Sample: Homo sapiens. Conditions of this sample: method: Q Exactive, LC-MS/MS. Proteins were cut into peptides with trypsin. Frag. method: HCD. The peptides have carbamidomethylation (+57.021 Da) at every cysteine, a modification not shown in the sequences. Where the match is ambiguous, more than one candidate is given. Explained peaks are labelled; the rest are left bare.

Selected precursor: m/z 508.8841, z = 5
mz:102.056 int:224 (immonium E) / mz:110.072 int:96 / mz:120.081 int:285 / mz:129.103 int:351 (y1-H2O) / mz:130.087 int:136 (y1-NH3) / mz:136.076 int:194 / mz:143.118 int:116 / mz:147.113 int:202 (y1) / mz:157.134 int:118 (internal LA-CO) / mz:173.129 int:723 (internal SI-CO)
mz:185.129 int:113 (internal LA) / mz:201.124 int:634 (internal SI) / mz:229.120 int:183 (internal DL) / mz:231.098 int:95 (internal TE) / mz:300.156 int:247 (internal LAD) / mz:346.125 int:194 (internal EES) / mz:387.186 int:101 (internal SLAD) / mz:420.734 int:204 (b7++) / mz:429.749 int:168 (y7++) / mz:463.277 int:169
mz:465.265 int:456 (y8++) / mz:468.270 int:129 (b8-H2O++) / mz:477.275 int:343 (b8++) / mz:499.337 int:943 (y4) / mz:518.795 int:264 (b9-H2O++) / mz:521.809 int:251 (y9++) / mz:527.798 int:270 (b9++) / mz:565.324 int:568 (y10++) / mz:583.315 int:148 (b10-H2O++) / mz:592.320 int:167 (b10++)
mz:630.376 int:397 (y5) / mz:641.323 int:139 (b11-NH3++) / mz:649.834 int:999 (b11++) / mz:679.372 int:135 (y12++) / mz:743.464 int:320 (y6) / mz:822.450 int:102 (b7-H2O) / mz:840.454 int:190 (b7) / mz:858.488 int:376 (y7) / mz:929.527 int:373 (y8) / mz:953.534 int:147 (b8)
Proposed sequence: KPRIEESITEDLSLADLMPRVK (very high, 99%)
Modified residues: none; Calculated mass: 2539.3680 Da; Error: +6.3 ppm; Explained intensity: 92%; Cleavages seen: 13 of 21; Protein's organism: Homo sapiens